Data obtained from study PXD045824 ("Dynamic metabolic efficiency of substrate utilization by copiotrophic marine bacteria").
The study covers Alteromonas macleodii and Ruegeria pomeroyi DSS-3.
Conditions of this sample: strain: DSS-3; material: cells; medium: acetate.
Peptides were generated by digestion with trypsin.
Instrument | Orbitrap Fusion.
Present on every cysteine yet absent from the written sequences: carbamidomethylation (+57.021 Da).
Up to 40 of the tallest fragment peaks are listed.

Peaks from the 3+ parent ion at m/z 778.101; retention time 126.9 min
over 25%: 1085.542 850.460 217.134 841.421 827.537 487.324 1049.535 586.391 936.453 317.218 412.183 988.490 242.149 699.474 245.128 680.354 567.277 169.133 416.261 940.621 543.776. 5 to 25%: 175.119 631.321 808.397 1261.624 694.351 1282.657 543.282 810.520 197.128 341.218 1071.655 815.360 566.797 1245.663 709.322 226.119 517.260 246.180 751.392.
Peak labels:
internal APG 226.12
internal IQ 242.15
y2+ 246.18
y3+ 317.22
internal QLV 341.22
internal PGAGE 412.18
y5+ 487.32
b12++ 566.80
b5+ 567.28
y6+ 586.39
b13++ 631.32
b6+ 680.35
y7+ 699.47
b16-H2O++ 808.40
y8-NH3+ 810.52
y8+ 827.54
b8+ 850.46
y9+ 940.62
y10+ 1071.66
b13+ 1261.62
Leading candidate: VLGCHIVAPGAGEMIQLVGIAVK 98%
Mods: only the fixed ones | Chemical formula: C104H178N28O28S2 | Calculated monoisotopic mass: 2331.2807 Da | Protein match: Glutathione reductase (gor, Q5LTT4) | Location: 398-420 | Precursor neutral mass: 2331.281 Da
Probably mixed in: TGDGAGIHVQIPVPFFYDQIR/3 at m/z 777.40, with y1+ 175.12, y3+ 416.26, y5+ 694.35, b8+ 709.32, y6+ 841.42, b10+ 936.45, y7+ 988.49, b11+ 1049.54, y8+ 1085.54, b13+ 1245.66